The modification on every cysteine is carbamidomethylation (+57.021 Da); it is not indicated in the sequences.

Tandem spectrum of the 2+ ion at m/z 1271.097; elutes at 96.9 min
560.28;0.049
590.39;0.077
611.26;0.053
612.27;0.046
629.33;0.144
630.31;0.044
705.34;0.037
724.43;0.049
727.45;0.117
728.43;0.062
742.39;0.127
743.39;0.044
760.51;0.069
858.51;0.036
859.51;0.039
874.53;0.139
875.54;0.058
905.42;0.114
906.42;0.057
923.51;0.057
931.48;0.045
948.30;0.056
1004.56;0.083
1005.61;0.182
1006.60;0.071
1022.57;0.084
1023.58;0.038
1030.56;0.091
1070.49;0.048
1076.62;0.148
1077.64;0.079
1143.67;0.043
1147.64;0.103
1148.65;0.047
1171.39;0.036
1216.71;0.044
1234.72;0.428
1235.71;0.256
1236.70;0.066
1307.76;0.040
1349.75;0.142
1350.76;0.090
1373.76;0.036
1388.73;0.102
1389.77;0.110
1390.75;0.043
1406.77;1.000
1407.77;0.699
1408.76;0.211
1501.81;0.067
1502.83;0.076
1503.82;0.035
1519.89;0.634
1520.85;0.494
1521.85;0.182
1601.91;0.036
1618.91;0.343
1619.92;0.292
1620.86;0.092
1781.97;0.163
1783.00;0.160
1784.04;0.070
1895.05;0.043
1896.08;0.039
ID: SLSDEDLYVIGDSAAMFHNVTEK
How sure: 99%
Chemical formula: C110H169N27O40S | Monoisotopic mass: 2540.1741 Da | Share of listed intensity explained: 84% | Protein: NADH oxidase (NOxase) (nox, Q601A3) | Position in protein: 273-295 | Protein's organism: Mesomycoplasma hyopneumoniae | Measured neutral mass: 2540.179 Da | Residues whose order the peaks leave open: S1-L2, S3-D6, N19-K23
Peak identities:
1406.77  y13
1407.77  y13 iso1
1519.89  y14
1520.85  y14 iso1
1234.72  y11
1618.91  y15
1619.92  y15 iso1
1235.71  y11 iso1
1005.61  y8
1781.97  y16
1783.00  y16 iso1
1076.62  y9
629.33  b6-H2O
1349.75  y12
874.53  y7
742.39  b7-H2O
727.45  y6
905.42  b8-H2O
1389.77  y13-NH3
1147.64  y10
1388.73  y13-H2O
1350.76  y12 iso1
1022.57  b9
1004.56  b9-H2O
1077.64  y9 iso1
590.39  y5
1502.83  y14-NH3
1006.60  y8 iso1
1501.81  y14-H2O
728.43  y6 iso1
875.54  y7 iso1
923.51  b8
906.42  b8-H2O iso1
948.30  y17++
1148.65  y10 iso1
1216.71  y11-H2O
1390.75  y13-NH3 iso1
1895.05  y17
1307.76  b12
1896.08  y17 iso1
1023.58  b9 iso1
1601.91  y15-NH3
1171.39  y21++
1503.82  y14-NH3 iso1

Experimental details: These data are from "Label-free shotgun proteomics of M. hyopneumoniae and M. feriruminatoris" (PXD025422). The study's record names Mesomycoplasma hyopneumoniae 232 and Mycoplasma feriruminatoris. Washed cell pellets lysed in urea or SDS (FASP) buffer, reduced, alkylated, digested with Lys-C then trypsin, C18 desalted; nanoLC C18 120 min gradient on LTQ-Orbitrap Velos Pro, positive DDA top-20 CID. Experimental condition: strain: 232; material: cells; medium: Hayflick medium without glucose with 0.5% sodium pyruvate; time: 48 h growth. The digest was prepared with trypsin. Data were collected with CID fragmentation on LTQ Orbitrap Velos. Expect fragment mass errors of up to 0.5 m/z.